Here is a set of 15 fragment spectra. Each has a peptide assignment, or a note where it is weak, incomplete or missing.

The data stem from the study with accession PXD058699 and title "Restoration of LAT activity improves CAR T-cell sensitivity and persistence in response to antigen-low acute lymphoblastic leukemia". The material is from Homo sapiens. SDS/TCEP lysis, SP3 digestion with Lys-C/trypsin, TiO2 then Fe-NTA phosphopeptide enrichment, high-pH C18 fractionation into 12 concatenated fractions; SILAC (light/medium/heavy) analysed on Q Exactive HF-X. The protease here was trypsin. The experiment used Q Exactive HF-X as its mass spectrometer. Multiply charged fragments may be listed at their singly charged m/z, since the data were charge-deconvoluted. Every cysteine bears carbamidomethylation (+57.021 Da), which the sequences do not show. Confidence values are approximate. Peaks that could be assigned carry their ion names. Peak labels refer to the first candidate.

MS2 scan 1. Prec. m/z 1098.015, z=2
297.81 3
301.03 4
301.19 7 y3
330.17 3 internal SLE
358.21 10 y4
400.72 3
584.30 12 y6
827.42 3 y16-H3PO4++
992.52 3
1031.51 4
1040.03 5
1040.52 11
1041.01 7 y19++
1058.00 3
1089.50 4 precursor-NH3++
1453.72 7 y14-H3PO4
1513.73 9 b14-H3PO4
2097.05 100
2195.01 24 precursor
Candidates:
1. NSLESISSIDRELS(ph)PEGPGK: 70%
2. NSLESISS(ph)IDRELSPEGPGK: 10%
3. NSLESIS(ph)SIDRELSPEGPGK: 5%
The fragments leave the site open.
Protein match: Protein scribble homolog (SCRIB, Q14160)

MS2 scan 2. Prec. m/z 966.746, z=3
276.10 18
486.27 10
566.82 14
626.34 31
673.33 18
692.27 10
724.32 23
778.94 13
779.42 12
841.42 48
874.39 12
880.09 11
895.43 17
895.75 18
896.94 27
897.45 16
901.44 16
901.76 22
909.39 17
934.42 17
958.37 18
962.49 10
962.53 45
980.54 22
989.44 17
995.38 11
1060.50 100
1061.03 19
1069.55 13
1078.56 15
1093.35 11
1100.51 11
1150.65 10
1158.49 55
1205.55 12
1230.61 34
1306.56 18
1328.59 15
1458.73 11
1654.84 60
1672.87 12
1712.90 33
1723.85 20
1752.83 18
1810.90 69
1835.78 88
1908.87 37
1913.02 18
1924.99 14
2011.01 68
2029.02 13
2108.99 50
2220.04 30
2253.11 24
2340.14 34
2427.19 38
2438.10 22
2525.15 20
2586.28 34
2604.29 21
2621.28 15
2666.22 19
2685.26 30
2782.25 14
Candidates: unknown

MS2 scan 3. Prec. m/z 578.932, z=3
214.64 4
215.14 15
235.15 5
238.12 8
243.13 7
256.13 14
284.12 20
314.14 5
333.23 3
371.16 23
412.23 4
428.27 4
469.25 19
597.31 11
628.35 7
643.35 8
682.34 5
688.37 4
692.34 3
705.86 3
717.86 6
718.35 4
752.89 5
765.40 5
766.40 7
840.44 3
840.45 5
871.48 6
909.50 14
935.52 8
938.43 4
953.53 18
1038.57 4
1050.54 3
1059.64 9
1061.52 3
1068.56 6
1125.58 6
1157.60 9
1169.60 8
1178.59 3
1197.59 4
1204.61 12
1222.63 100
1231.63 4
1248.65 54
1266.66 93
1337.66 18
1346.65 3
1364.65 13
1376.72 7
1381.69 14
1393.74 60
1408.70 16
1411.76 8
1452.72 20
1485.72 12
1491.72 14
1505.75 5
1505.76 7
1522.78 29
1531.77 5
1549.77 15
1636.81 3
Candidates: unknown

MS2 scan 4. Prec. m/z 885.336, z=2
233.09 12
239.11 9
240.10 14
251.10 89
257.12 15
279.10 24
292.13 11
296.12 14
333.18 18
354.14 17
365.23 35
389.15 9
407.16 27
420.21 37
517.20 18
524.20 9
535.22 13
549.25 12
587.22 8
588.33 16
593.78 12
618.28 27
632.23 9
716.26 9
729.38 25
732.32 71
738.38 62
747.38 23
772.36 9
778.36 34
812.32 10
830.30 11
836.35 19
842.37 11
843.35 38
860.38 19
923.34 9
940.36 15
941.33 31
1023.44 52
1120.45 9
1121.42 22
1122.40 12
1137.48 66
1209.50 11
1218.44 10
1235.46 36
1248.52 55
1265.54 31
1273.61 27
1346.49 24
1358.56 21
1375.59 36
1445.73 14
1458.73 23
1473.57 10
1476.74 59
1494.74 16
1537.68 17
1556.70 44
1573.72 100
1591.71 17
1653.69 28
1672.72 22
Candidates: no confident match

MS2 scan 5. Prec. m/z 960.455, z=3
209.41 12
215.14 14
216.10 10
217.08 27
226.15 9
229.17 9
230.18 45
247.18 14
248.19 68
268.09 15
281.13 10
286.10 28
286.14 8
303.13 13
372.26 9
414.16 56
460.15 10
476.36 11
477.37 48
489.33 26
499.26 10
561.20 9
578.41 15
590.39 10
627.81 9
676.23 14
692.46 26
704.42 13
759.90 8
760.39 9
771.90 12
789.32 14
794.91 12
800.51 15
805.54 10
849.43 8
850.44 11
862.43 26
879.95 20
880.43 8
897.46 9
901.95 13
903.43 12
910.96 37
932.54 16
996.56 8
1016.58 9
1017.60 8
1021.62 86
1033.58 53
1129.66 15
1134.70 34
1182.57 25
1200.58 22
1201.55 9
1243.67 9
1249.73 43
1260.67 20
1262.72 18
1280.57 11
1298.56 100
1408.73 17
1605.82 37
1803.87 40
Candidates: unassigned

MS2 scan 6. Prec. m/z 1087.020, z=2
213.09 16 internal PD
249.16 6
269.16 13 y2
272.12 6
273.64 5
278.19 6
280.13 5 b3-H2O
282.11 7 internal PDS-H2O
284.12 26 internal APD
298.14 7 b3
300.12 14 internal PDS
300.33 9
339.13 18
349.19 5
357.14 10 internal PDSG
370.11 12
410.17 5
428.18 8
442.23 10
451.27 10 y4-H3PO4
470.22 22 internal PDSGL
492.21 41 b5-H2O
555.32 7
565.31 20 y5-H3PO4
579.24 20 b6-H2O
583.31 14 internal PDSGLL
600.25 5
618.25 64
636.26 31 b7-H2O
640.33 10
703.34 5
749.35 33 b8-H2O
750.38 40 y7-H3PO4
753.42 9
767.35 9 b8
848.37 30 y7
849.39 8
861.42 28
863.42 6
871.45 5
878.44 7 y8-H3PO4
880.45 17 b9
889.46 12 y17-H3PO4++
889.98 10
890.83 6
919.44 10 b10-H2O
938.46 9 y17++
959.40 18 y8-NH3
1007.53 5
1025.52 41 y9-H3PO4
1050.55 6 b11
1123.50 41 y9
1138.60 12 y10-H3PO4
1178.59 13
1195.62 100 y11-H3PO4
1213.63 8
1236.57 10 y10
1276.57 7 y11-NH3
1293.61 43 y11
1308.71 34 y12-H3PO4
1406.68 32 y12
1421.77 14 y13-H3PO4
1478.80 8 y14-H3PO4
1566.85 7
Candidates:
1. EPAPDSGLLGLFQGQNS(ph)LLH: 99%
PTMs: phosphorylation on S17
Protein match: Isochorismatase domain-containing protein 2 (ISOC2, Q96AB3)

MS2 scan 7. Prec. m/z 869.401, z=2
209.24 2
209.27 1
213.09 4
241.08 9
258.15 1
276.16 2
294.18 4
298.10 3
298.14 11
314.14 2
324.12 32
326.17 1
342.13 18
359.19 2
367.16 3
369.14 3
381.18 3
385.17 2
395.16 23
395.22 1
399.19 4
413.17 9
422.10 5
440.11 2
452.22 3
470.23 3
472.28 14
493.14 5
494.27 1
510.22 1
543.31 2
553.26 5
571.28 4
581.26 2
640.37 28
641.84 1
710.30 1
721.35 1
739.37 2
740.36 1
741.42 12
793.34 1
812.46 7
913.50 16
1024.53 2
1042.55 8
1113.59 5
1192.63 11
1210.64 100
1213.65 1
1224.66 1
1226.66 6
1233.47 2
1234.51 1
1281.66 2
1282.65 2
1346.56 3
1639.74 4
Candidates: not identified

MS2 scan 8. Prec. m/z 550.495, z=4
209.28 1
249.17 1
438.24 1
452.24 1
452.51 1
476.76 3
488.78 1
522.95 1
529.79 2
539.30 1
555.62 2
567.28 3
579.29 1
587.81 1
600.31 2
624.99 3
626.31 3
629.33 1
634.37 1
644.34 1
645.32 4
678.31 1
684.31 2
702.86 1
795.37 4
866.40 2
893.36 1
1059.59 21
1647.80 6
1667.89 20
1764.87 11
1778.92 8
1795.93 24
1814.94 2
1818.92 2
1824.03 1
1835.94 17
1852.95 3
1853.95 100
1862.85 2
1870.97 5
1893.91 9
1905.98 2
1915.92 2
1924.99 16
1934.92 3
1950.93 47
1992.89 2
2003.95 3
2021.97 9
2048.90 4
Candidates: unassigned

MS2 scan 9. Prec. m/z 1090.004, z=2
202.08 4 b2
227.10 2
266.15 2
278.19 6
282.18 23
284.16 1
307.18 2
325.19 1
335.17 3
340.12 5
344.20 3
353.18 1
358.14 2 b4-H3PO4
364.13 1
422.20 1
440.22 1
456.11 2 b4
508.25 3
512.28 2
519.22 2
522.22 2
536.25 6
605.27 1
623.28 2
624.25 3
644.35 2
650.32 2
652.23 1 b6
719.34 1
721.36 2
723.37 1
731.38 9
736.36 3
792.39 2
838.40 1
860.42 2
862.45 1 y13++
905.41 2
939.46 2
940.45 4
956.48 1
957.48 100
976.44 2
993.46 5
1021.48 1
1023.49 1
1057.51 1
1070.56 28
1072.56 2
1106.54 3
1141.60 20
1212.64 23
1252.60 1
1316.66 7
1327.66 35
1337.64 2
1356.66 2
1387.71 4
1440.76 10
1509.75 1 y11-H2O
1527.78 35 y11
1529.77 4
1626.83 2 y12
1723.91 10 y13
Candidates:
1. NSSS(ph)PVWNQSFHFRIHR: 50%
2. NSS(ph)SPVWNQSFHFRIHR: 5%
The fragments leave the site open.

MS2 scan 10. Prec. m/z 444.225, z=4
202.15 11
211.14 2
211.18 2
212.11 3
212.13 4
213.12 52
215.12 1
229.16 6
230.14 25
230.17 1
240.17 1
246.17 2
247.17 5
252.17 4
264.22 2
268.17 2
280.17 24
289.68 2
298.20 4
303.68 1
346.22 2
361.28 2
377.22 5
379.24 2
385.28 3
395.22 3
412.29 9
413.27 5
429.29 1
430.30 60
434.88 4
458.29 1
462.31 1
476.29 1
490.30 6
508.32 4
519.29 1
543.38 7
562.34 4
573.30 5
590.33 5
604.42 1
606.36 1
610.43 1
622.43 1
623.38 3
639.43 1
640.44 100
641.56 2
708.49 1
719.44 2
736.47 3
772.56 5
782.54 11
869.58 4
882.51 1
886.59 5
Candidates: no reliable match

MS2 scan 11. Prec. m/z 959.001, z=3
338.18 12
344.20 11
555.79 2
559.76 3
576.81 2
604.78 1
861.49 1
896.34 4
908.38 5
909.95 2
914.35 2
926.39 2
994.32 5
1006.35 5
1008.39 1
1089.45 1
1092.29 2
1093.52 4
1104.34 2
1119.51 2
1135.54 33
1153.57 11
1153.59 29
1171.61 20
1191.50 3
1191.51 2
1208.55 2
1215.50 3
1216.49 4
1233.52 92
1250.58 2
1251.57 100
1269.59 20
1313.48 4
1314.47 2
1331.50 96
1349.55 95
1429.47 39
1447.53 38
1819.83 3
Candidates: none found

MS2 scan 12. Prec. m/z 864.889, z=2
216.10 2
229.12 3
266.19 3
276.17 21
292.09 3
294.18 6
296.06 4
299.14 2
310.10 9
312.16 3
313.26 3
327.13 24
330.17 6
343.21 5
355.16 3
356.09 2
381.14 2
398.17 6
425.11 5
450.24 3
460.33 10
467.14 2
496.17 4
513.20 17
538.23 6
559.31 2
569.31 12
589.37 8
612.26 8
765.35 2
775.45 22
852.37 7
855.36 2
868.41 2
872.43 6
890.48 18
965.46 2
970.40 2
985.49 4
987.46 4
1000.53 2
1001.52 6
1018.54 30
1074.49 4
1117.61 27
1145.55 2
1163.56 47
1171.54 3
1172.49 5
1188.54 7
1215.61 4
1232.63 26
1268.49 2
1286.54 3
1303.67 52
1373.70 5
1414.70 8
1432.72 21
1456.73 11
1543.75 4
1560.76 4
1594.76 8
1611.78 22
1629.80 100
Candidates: no peptide assigned

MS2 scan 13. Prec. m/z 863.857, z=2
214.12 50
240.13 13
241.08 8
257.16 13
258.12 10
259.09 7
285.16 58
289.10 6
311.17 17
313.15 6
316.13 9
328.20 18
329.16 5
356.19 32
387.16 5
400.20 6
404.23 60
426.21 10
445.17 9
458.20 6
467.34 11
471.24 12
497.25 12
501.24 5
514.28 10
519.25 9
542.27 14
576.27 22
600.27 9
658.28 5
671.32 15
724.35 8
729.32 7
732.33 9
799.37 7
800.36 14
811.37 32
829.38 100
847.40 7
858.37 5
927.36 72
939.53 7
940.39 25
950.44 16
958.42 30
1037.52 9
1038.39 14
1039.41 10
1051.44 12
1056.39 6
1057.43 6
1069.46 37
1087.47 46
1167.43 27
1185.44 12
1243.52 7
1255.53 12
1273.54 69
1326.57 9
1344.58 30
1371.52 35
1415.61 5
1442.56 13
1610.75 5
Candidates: no confident match

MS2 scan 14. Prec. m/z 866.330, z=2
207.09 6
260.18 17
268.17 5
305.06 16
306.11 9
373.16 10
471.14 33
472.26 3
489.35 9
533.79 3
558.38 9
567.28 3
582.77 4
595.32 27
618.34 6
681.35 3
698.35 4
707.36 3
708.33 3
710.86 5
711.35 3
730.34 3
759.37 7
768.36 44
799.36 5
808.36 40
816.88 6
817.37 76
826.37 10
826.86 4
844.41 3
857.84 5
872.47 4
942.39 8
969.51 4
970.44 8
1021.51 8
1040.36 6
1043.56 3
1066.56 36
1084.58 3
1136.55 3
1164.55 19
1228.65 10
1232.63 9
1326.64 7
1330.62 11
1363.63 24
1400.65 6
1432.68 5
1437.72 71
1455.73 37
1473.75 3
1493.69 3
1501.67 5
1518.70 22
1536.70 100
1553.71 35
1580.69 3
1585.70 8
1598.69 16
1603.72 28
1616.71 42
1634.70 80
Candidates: unassigned

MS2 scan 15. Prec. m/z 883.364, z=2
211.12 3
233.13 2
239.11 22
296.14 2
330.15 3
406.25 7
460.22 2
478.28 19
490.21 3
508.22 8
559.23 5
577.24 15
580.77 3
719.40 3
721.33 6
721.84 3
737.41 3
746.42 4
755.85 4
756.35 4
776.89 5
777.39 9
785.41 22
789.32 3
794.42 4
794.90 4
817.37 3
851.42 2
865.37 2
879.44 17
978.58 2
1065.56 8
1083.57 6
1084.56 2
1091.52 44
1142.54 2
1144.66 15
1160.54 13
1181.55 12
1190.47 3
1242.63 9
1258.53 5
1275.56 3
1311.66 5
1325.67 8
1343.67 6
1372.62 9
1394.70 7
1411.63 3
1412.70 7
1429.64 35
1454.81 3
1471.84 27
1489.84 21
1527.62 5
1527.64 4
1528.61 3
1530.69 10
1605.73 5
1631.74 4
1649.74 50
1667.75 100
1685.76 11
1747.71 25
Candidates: not identified